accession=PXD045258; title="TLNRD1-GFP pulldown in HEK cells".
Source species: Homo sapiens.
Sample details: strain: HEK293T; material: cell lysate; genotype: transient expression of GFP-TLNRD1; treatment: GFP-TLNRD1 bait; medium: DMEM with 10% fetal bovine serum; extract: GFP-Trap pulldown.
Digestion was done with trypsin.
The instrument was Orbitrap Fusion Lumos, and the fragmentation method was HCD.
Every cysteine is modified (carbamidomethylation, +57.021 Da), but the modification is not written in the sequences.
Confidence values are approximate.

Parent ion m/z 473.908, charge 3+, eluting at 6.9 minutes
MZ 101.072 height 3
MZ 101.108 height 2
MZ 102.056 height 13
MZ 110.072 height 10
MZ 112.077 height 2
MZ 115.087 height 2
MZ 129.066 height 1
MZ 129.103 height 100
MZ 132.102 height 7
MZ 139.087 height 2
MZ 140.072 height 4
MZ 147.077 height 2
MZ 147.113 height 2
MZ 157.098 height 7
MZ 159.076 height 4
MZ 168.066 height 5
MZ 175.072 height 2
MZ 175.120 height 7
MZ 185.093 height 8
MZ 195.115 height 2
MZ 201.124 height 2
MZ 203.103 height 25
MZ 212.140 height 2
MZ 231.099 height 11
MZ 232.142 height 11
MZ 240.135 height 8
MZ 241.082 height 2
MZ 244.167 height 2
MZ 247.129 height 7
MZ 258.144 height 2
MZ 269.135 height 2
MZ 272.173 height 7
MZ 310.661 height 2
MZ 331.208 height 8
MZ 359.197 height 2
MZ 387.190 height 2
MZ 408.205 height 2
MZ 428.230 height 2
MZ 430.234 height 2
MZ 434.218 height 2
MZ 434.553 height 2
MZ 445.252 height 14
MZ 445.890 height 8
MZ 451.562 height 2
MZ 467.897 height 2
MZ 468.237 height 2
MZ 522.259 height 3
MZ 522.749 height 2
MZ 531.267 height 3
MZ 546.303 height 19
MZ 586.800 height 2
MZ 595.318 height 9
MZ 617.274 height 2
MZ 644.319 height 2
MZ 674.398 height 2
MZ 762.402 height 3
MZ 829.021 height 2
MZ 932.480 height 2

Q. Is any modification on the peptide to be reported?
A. No reportable modification.

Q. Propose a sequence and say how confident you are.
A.
1. TEKEEEKTNVGR (0.99)

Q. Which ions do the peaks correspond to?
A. immonium K 101.108; immonium E 102.056; y(1) 175.120; a(2) 203.103; b(2) 231.099; y(2) 232.142; y(3) 331.208; b(3) 359.197; int. EKE 387.190; y(4)-NH3 428.230; y(4) 445.252; p-H2O+++ 467.897; p-NH3+++ 468.237; y(9)-H2O++ 522.259; y(9)-NH3++ 522.749; y(9)++ 531.267; y(5) 546.303; y(10)-NH3++ 586.800; y(10)++ 595.318; b(5) 617.274; y(6) 674.398; y(8) 932.480